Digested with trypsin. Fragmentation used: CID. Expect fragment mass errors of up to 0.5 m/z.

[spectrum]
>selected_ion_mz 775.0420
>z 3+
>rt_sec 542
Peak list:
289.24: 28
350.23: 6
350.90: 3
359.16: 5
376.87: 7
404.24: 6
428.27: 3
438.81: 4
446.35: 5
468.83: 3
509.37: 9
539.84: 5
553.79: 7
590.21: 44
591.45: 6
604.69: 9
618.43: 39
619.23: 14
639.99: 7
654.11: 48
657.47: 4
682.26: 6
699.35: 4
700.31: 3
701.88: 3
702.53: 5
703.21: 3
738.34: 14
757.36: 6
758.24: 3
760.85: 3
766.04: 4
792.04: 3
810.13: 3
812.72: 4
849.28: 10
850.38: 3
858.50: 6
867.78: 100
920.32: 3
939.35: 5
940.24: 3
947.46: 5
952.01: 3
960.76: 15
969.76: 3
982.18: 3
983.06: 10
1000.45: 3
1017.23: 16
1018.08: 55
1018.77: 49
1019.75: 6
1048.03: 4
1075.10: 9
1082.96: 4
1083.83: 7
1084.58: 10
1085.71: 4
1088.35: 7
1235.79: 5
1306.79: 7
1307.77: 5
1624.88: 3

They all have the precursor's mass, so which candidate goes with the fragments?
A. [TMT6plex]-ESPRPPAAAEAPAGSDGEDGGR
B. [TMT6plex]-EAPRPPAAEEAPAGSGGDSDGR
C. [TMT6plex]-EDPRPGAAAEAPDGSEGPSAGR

[TMT6plex]-ESPRPPAAAEAPAGSDGEDGGR, candidate A.

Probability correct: 99%
Peak assignments:
y3: 289.24
y4: 404.24
y6: 590.21
y9: 849.28
y10: 920.32
y11: 1017.23
y11(2+): 509.37
y12: 1088.35
y20(2+): 939.35
y21(2+): 983.06
b1: 359.16
b2: 446.35
b4: 699.35
b4(2+): 350.23
b9(2+): 553.79
b10: 1235.79
b10(2+): 618.43
b11: 1306.79
b11(2+): 654.11
b12(2+): 702.53
b13(2+): 738.34
b15(2+): 810.13
b16(2+): 867.78
b18(2+): 960.76
b19(2+): 1018.08
b21(2+): 1075.10
b2-H2O: 428.27
b4-NH3: 682.26
b7-NH3: 947.46
y9 M+1: 850.38
b11 M+1: 1307.77